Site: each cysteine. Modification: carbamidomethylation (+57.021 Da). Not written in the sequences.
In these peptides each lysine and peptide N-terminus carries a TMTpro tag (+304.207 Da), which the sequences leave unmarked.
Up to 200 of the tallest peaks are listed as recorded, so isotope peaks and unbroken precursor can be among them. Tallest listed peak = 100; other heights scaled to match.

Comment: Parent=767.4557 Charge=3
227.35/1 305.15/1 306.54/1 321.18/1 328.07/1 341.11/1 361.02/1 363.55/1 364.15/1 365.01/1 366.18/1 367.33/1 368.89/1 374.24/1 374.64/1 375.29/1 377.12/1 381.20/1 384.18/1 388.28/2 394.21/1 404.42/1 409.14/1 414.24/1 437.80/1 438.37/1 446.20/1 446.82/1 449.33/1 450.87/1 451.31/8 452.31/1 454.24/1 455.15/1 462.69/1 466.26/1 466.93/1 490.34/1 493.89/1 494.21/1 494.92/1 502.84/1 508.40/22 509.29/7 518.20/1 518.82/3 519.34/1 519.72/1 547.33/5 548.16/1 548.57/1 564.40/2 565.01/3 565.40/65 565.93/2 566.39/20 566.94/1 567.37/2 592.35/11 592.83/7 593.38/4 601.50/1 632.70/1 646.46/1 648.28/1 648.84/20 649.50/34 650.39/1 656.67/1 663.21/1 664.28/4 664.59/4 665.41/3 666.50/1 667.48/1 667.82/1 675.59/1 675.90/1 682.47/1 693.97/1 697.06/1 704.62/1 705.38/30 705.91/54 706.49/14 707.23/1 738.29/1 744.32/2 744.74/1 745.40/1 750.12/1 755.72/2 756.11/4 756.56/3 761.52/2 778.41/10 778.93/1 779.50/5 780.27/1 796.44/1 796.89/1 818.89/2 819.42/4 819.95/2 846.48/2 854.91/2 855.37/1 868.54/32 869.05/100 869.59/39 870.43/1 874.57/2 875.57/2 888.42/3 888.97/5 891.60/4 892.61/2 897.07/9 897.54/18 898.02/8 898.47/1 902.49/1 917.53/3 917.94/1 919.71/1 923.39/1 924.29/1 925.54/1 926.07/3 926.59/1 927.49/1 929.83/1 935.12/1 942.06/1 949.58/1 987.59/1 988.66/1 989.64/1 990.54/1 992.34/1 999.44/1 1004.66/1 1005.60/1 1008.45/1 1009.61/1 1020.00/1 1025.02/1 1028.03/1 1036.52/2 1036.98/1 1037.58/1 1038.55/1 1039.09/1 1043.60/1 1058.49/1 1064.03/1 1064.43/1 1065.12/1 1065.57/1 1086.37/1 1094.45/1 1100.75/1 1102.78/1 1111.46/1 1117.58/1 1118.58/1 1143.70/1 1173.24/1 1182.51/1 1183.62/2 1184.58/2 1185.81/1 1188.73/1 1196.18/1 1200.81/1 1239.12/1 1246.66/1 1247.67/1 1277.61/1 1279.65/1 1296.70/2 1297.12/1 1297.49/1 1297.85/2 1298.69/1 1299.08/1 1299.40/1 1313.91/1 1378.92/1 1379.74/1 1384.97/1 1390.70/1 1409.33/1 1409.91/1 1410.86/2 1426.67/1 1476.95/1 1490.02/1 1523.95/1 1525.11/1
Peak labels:
451.31 y1
508.40 y2
565.40 y3
664.28 y4
778.41 y5
891.60 y6
1036.52 b7
592.35 b8^2
648.84 b9^2
705.38 b10^2
868.54 b13^2
897.07 b14^2
547.33 y3-18
874.57 y6-17
452.31 y1 iso1
509.29 y2 iso1
548.16 y3-18 iso1
892.61 y6 iso1
Candidate sequences:
1) VTTAMDLFLLLNVGGK, probability 0.99
Modifications: only the fixed ones
Formula: C93[13C]14H180N20[15N]4O28S
Theoretical neutral mass: 2299.3471 Da
Intensity explained: 35%
Bond coverage: 9 of 15
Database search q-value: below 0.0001
Taxon: Streptomyces formicae
Observed mass: 2299.345 Da

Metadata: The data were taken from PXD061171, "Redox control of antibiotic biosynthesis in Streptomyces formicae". The sample derives from Streptomyces formicae. Sample details: material: whole-cell biomass; medium: SFM agar; time: 5 days growth. Proteolysis was carried out with trypsin. Acquisition details: instrument Orbitrap Eclipse, fragmentation CID. Fragment tolerance: 0.5 m/z.